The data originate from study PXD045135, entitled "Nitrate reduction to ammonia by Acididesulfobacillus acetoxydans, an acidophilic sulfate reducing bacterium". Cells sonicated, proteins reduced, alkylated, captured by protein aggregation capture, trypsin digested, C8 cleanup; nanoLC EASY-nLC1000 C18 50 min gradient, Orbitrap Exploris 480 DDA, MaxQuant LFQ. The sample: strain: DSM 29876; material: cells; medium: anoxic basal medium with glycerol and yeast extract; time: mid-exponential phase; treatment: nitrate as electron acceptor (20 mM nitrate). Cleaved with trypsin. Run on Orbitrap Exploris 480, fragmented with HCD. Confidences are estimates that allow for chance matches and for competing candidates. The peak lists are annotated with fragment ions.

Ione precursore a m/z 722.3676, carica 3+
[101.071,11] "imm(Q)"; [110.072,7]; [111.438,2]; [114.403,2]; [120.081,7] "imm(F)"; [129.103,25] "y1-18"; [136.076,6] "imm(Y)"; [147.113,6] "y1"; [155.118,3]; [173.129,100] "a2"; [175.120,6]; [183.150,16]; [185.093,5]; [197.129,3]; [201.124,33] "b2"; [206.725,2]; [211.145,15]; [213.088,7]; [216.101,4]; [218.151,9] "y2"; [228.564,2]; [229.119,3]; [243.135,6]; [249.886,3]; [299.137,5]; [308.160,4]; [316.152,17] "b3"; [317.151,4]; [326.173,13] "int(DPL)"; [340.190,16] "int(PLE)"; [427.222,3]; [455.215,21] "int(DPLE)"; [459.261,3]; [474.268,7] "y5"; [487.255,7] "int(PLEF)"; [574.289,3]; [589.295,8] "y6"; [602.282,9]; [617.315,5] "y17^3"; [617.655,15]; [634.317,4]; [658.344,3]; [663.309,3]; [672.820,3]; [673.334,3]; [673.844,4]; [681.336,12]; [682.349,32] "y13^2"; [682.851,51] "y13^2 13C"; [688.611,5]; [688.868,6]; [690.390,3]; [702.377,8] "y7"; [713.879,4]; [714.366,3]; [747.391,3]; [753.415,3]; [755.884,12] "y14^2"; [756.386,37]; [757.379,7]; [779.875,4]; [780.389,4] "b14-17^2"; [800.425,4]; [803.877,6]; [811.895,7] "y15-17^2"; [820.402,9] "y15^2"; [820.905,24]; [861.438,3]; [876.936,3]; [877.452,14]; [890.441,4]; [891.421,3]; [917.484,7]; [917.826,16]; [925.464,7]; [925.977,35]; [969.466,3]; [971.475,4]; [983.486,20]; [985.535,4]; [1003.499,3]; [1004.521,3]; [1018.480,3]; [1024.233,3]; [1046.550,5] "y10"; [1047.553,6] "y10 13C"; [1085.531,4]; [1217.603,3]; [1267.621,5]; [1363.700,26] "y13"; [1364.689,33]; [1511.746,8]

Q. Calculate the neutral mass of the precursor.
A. Neutral mass = 3 × (m/z − 1.00728) = 2164.081 Da.

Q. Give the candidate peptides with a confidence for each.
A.
* TVDPLEFPGYSEKIDGAQAK, 0.99